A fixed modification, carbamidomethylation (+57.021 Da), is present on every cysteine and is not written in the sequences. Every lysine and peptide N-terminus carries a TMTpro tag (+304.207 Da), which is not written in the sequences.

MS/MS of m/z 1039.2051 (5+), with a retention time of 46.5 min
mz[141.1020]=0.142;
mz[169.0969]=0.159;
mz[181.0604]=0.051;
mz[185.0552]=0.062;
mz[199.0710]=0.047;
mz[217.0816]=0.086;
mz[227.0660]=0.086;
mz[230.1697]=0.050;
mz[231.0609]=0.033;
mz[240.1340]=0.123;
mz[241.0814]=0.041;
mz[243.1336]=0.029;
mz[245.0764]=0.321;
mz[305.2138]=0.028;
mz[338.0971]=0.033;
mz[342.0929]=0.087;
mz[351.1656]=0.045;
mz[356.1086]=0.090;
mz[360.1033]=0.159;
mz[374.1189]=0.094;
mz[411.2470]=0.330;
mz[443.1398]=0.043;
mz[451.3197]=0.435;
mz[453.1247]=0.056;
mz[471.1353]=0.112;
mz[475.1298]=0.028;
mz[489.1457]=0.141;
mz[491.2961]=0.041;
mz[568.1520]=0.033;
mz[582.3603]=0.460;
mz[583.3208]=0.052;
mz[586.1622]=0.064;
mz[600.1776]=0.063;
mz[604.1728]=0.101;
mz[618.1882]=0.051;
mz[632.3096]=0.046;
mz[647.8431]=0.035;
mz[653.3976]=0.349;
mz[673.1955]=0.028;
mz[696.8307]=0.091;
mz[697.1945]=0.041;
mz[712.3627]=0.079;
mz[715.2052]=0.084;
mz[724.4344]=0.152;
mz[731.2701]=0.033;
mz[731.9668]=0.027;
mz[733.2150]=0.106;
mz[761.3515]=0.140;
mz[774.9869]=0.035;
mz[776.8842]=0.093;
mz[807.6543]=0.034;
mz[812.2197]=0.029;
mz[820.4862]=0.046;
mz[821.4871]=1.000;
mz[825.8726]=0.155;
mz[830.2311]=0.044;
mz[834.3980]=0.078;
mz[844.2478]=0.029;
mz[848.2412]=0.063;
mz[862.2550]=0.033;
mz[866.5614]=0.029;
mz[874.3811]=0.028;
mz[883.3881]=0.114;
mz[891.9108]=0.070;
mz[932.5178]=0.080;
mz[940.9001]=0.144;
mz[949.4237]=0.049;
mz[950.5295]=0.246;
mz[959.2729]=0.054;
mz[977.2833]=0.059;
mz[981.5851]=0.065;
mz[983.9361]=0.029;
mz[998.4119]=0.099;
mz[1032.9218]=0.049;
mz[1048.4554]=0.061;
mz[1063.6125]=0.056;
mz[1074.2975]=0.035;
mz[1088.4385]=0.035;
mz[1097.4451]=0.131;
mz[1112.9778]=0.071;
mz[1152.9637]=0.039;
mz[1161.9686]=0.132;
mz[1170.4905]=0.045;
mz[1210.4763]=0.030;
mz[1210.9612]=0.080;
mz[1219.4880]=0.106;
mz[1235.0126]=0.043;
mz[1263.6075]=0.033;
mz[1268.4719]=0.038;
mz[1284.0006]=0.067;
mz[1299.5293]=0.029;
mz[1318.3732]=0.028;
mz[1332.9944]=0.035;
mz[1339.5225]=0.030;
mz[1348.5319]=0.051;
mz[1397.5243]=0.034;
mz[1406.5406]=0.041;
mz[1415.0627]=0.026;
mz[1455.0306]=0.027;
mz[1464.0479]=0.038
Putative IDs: {"KEDS(ph)DEEEDDDS(ph)EEDEEDDEDEDEDEDEIEPAAMK": "99%"}
Elemental formula: C182[13C]21H308N40[15N]6O105P2S
Error: -0.1 ppm
Cleavages seen: 20 of 34
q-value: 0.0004
Precursor neutral mass: 5190.989 Da
Residues the ladder does not order: K1-E2, S4-D5, S12-E14, E17-D18, D19-E28
Peak assignments:
451.3197	y1
582.3603	y2
653.3976	y3
724.4344	y4
821.4871	y5
411.2470	y5++
950.5295	y6
1063.6125	y7
866.5614	b2
981.5851	b3
491.2961	b3++
1263.6075	b5
632.3096	b5++
696.8307	b6++
761.3515	b7++
825.8726	b8++
883.3881	b9++
940.9001	b10++
998.4119	b11++
1210.9612	b14++
1268.4719	b15++
1332.9944	b16++
1455.0306	b18++
932.5178	y6-H2O
583.3208	b5-H3PO4++
647.8431	b6-H3PO4++
712.3627	b7-H3PO4++
776.8842	b8-H3PO4++
834.3980	b9-H3PO4++
874.3811	b9-H2O++
891.9108	b10-H3PO4++
949.4237	b11-H3PO4++
1032.9218	b12-H3PO4++
1097.4451	b13-H3PO4++
1161.9686	b14-H3PO4++
1219.4880	b15-H3PO4++
1284.0006	b16-H3PO4++
1348.5319	b17-H3PO4++
141.1020	int. PA-CO
169.0969	int. PA
217.0816	int. ED-CO
227.0660	int. ED-H2O
231.0609	int. DD
240.1340	int. PAA
243.1336	int. EI
245.0764	int. ED
342.0929	int. EDD-H2O
356.1086	int. DEE-H2O
360.1033	int. EDD
374.1189	int. DEE
475.1298	int. EDDD
489.1457	int. EEDD
305.2138	intact tag

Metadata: The sample derives from Homo sapiens. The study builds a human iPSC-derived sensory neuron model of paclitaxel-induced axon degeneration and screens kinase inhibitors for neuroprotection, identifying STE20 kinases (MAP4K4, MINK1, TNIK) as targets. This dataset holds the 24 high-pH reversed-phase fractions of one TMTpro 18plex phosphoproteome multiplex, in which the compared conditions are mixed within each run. Conditions of this sample: run type: fraction series; extract: Fe-NTA phosphopeptide enrichment; fraction: 17. The protein sample was treated with trypsin for digestion. Fragmentation by HCD; spectra measured on Orbitrap Ascend.